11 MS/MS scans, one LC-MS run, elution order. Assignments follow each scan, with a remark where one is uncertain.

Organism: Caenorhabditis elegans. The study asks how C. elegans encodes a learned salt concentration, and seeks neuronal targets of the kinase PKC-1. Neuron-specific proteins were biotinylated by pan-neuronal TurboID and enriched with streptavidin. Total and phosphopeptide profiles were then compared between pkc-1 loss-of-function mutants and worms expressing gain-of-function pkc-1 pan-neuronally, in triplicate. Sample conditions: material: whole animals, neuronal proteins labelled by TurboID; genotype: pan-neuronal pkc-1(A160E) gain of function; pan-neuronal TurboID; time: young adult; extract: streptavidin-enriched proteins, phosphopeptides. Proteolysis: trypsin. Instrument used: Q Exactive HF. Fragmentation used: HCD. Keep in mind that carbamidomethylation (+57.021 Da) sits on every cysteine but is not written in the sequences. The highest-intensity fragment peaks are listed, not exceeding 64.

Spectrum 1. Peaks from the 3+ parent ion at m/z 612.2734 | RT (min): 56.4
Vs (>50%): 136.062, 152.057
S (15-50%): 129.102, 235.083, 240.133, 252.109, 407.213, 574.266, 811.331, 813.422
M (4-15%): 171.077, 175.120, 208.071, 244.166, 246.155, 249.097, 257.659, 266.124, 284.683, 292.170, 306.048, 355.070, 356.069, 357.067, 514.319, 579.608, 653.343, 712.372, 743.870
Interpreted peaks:
175.120 y1
235.083 b2-NH3
252.109 b2
257.659 y4++
292.170 y5-H3PO4++
407.213 y7-H3PO4++
514.319 y4
574.266 y15+++
579.608 p-H3PO4+++
712.372 y6-H3PO4
811.331 b8
813.422 y7-H3PO4
Candidate peptides:
1. NHGEGTSQITES[Phospho]PKNR (0.90)
Measured neutral mass: 1833.798 Da

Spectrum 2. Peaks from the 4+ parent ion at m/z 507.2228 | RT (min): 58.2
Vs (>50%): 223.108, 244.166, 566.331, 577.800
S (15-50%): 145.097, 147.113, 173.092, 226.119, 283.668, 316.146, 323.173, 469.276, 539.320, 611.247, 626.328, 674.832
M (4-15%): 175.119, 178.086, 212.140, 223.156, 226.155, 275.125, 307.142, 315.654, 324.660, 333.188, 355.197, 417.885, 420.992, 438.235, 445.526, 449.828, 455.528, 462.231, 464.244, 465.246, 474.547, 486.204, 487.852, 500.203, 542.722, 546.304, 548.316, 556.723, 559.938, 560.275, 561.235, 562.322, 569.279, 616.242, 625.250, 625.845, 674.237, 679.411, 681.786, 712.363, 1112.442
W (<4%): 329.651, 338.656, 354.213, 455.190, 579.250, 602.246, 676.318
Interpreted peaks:
147.113 y1
226.155 y2-H2O
244.166 y2
283.668 y5++
323.173 PPQ internal
354.213 y3-H2O
355.197 y3-NH3
449.828 b10+++
469.276 y4
556.723 b9-H3PO4++
566.331 y5
625.250 b10-H3PO4++
674.237 b10++
679.411 y6
681.786 b11-H3PO4++
Candidate peptides:
1. S[Phospho]YSHEHDHHHLPPQPK (0.45)
2. SYS[Phospho]HEHDHHHLPPQPK (0.40)
The peaks do not settle the modification site.
Measured neutral mass: 2024.862 Da

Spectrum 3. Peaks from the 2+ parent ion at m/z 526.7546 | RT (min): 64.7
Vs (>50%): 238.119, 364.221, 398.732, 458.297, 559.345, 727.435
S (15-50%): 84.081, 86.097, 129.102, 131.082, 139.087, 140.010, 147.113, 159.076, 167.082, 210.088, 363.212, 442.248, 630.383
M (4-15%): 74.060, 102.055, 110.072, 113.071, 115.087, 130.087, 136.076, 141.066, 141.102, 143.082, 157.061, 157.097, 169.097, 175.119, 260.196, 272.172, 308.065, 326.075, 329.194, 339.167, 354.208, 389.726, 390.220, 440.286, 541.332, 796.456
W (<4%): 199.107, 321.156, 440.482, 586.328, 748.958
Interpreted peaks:
74.060 Imm-T
84.081 Imm-K-NH3
86.097 Imm-L/I
129.102 y1-H2O
130.087 y1-NH3
131.082 a2
141.066 b2-H2O
141.102 PA-CO internal
147.113 y1
159.076 b2
169.097 PA internal
199.107 TP internal
260.196 y2
308.065 b3-H2O
326.075 b3
364.221 y7++
398.732 y8-H3PO4++
440.286 y4-H2O
442.248 y9-H3PO4++
458.297 y4
541.332 y5-H2O
559.345 y5
630.383 y6
727.435 y7
796.456 y8-H3PO4
Candidate peptides:
1. ASS[Phospho]PATPTLK (0.99)
Measured neutral mass: 1051.495 Da

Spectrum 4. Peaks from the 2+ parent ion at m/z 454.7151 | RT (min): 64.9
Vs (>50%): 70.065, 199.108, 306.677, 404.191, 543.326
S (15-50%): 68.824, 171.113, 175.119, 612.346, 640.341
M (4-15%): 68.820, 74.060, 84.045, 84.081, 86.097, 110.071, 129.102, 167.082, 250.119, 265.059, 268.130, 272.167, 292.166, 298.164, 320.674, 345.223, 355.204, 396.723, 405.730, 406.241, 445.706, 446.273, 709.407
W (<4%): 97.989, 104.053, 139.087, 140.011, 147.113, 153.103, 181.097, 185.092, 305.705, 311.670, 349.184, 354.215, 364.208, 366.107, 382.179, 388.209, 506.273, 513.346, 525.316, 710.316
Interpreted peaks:
70.065 Imm-P
74.060 a1
86.097 Imm-L/I
171.113 a2
175.119 y1
181.097 b2-H2O
199.108 b2
265.059 PS[Phospho] internal
268.130 b3-H3PO4
272.167 y5++
306.677 y6-H3PO4++
345.223 y3
355.204 y7-H3PO4++
366.107 b3
404.191 y7++
405.730 p-H3PO4++
445.706 p-H2O++
446.273 y4
525.316 y5-H2O
543.326 y5
612.346 y6-H3PO4
Candidate peptides:
1. TPS[Phospho]PTGLR (0.99)
Measured neutral mass: 907.416 Da

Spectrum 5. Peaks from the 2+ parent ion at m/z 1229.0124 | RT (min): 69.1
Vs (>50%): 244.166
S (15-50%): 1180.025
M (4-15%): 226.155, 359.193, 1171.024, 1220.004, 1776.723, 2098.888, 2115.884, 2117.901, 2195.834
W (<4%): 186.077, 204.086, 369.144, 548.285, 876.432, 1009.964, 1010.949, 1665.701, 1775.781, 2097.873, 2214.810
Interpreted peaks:
226.155 y2-H2O
244.166 y2
359.193 y3
876.432 y8
1009.964 y18++
1180.025 p-H3PO4++
1220.004 p-H2O++
1665.701 y15
1776.723 y16-NH3
2115.884 b20-H3PO4
2195.834 b20-H2O
Candidate peptides:
1. EAAS[Phospho]PKQSEEEEADETTSVDPK (0.60)
Measured neutral mass: 2456.010 Da

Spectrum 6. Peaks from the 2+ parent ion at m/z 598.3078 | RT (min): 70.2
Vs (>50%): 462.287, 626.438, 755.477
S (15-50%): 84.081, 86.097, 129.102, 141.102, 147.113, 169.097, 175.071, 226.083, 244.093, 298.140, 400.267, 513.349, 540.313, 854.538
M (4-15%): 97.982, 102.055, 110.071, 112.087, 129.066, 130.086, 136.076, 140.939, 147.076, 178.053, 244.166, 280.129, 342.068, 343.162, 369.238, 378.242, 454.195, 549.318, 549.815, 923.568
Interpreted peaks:
84.081 Imm-K-NH3
86.097 Imm-L/I
102.055 Imm-E
112.087 Imm-R-NH3
129.102 y1-H2O
130.086 y1-NH3
147.076 a2
147.113 y1
175.071 b2
244.093 b3-H3PO4
244.166 y2
342.068 b3
343.162 b4-H3PO4
369.238 y6-H2O++
378.242 y6++
400.267 y3
462.287 y8-H3PO4++
513.349 y4
549.318 p-H3PO4++
549.815 p-H3PO4++ iso1
626.438 y5
755.477 y6
854.538 y7
923.568 y8-H3PO4
Candidate peptides:
1. SSS[Phospho]VEIIRPK (0.99)
Measured neutral mass: 1194.601 Da

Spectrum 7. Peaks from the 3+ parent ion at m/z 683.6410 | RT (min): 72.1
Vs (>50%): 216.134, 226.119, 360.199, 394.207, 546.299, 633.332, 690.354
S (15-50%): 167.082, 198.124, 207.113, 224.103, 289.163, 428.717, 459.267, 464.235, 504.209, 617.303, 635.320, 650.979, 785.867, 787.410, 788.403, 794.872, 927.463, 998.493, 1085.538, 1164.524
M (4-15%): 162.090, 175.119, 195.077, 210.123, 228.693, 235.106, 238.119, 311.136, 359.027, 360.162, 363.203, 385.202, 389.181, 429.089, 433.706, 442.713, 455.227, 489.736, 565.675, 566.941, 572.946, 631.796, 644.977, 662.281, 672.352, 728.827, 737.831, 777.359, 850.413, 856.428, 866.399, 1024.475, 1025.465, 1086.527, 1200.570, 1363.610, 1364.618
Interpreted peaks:
175.119 y1
198.124 PQ-CO internal
207.113 a2
216.134 SK internal
226.119 PQ internal
235.106 b2
289.163 y3
360.199 y4
363.203 b3
385.202 y9-H2O++
389.181 PQY internal
394.207 y9++
428.717 y10-H3PO4++
433.706 b7++
459.267 y5
464.235 y11-H3PO4++
504.209 PQYD internal
546.299 y6
633.332 y7
650.979 p-H3PO4+++
662.281 PQYDSA internal
690.354 y8
787.410 y9
794.872 y17-H3PO4++
856.428 y10-H3PO4
866.399 b7
927.463 y11-H3PO4
998.493 y12-H3PO4
1024.475 b9
1085.538 y13-H3PO4
1164.524 b11-H3PO4
1200.570 y14-H3PO4
Candidate peptides:
1. FSKPQYDSAAS[Phospho]PGSSVAGGR (0.99)
Measured neutral mass: 2047.901 Da

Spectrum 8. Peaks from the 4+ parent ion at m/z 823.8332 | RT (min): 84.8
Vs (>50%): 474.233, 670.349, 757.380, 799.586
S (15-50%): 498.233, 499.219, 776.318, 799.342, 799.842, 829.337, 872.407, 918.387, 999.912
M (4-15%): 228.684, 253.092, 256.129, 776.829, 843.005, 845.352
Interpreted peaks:
256.129 b3-H2O
474.233 y4
498.233 b5
499.219 b10++
670.349 y6
757.380 y7
776.318 y14-H3PO4++
799.342 p-H3PO4++++
829.337 b8
872.407 y8
918.387 y16-H3PO4++
999.912 y17-H3PO4++
Candidate peptides:
1. SSVSHEDSPAAQYFHDNES[Phospho]DHDSPVPSDR (0.85)
Measured neutral mass: 3291.304 Da

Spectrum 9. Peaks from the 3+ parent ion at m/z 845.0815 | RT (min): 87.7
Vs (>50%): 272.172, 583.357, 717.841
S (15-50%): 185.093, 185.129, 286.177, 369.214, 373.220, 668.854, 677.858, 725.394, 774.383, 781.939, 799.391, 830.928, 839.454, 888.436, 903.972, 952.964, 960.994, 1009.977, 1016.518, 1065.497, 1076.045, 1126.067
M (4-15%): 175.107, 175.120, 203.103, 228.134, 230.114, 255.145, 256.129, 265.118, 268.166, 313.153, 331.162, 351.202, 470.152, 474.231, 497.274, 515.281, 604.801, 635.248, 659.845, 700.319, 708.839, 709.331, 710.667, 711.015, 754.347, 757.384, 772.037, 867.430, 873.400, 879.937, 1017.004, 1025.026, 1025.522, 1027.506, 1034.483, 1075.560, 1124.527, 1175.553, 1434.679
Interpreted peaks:
175.107 TT-CO internal
175.120 y1
185.093 TT-H2O internal
185.129 b2
203.103 TT internal
230.114 TQ internal
255.145 y2-NH3
268.166 b3-H2O
272.172 y2
286.177 b3
313.153 TTQ-H2O internal
331.162 TTQ internal
369.214 b4-H2O
373.220 y3
497.274 b5-H2O
515.281 b5
583.357 y5
604.801 y10++
668.854 y12-H3PO4++
708.839 y12-H2O++
709.331 y12-NH3++
717.841 y12++
725.394 y13-H3PO4++
774.383 y13++
781.939 y14-H3PO4++
830.928 y14++
839.454 y15-H3PO4++
873.400 b8
879.937 y15-NH3++
888.436 y15++
903.972 y16-H3PO4++
952.964 y16++
960.994 y17-H3PO4++
1009.977 y17++
1016.518 y8-H2O
1025.026 y18-H3PO4++
1025.522 y18-H3PO4++ iso1
1065.497 y18-NH3++
1075.560 y19-H3PO4++
1124.527 y19++
1126.067 y20-H3PO4++
1434.679 y12
Candidate peptides:
1. LATTQNEDIIPESSQRS[Phospho]PITPR (0.70)
2. LATTQNEDIIPES[Phospho]SQRSPITPR (0.15)
3. LATTQNEDIIPESS[Phospho]QRSPITPR (0.10)
The peaks do not settle the modification site.
Measured neutral mass: 2532.223 Da

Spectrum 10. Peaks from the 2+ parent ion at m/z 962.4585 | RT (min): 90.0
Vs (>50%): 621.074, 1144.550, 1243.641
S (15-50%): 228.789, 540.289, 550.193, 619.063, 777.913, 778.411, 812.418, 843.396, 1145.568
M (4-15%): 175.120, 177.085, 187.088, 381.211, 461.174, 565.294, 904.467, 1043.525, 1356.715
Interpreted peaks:
175.120 y1
540.289 y4
550.193 b5-H2O
777.913 y14++
778.411 y14++ iso1
812.418 y15-H3PO4++
843.396 y7
1043.525 y9
1144.550 y10
1243.641 y11
1356.715 y12
Candidate peptides:
1. TTS[Phospho]PTIVTTVSSEHLDR (0.95)
Measured neutral mass: 1922.902 Da

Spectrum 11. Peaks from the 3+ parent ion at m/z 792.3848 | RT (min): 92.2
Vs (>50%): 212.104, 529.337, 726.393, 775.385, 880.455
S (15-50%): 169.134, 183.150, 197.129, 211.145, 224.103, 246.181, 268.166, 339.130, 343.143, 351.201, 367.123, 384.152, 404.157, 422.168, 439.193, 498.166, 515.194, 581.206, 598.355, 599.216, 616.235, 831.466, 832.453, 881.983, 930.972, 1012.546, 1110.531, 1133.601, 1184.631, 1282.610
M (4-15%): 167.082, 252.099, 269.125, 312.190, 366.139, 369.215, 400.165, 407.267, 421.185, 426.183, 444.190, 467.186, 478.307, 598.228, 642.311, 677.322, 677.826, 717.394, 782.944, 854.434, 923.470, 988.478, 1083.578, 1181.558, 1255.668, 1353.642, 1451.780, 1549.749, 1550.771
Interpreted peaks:
169.134 PV-CO internal
183.150 PL-CO internal
197.129 PV internal
211.145 PL internal
212.104 PN internal
246.181 y2
252.099 b3-H2O
268.166 PVA internal
269.125 GPN internal
312.190 TPL internal
343.143 PNM internal
366.139 b4-H2O
367.123 b4-NH3
369.215 PVAT internal
384.152 b4
400.165 GPNM internal
407.267 PLPV internal
444.190 PNMT internal
498.166 b5-NH3
515.194 b5
529.337 y5
598.228 b6-H2O
598.355 y6-H3PO4
599.216 b6-NH3
616.235 b6
677.322 y14++
677.826 y14++ iso1
726.393 y16-H3PO4++
775.385 y16++
782.944 y17-H3PO4++
831.466 y18-H3PO4++
880.455 y18++
881.983 y19-H3PO4++
930.972 y19++
1012.546 y11-H3PO4
1083.578 y12-H3PO4
1110.531 y11
1181.558 y12
1184.631 y13-H3PO4
1255.668 y14-H3PO4
1282.610 y13
1353.642 y14
1451.780 y16-H3PO4
1549.749 y16
Candidate peptides:
1. DGPNMTPLPVATAGGGDKS[Phospho]PSVVK (0.98)
Measured neutral mass: 2374.133 Da